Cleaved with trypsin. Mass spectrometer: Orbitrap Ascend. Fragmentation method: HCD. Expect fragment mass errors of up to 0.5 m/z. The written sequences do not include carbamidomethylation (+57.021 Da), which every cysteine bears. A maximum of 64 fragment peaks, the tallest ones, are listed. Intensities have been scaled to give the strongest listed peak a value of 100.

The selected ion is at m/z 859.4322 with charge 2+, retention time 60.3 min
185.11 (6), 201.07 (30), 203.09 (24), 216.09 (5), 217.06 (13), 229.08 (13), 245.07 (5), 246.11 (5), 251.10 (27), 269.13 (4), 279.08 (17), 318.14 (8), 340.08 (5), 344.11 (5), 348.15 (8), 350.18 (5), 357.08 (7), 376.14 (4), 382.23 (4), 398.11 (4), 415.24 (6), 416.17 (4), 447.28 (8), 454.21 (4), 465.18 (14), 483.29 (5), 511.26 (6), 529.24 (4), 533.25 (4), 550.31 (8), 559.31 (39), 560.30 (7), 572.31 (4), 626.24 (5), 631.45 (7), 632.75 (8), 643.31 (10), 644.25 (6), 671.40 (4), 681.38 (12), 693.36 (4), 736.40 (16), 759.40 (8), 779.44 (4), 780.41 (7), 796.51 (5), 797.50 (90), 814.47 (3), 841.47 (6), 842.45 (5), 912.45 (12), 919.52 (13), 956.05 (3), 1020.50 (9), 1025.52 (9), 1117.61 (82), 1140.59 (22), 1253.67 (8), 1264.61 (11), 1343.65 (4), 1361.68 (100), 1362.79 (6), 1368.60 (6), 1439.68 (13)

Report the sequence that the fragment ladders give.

Precursor (2+) at m/z 859.4322: neutral mass 1716.850 Da.

y-ion ladder, read starting at the C-terminus, from H2O plus a proton (19.018):
y ion 185.11: +166.09 = a gap, left open
y ion 348.15: +163.04 = Y
y ion 447.28: +99.13 = V
y ion 560.30: +113.02 = L/I
y ion 631.45: +71.15 = A
y ion 759.40: +127.95 = K/Q
y ion 919.52: +160.12 = C(+57.02)
y ion 1020.50: +100.98 = T
y ion 1117.61: +97.11 = P
y ion 1264.61: +147.00 = F
y ion 1361.68: +97.07 = P
Subtracting the last y ion from MH+: 356.18 = a gap, left open

b ladder, starting at 1.007 for a proton, read from the N-terminus:
b2 229.08: +228.07 = possibly D + L/I, or E + V, or M + P, or N + N
b3 357.08: +128.00 = K/Q
b4 454.21: +97.13 = P

These steps get as far as [228.07](K/Q)PFPTC(K/Q)ALVY[166.09], leaving the gaps open. I and L are not distinguished.

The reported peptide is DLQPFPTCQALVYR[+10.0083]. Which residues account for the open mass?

Gap 228.07 -> DL (228.111)
Gap 166.09 -> R[+10.0083] (166.109)
Calculated mass 1716.853 Da; observed 1716.850 Da.

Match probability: 99%
Fragment ions:
185.11	y1
201.07	a2
229.08	b2
340.08	b3-NH3
348.15	y2
357.08	b3
447.28	y3
454.21	b4
550.31	y9-H2O 2+
559.31	y9 2+
560.30	y4
631.45	y5
632.75	y10 2+
681.38	b6-NH3 or y11 2+
736.40	y12-H2O 2+
759.40	y6
919.52	y7
1020.50	y8
1117.61	y9
1140.59	b10-H2O
1253.67	b11-H2O
1264.61	y10
1343.65	y11-H2O
1361.68	y11
1362.79	y11 isotope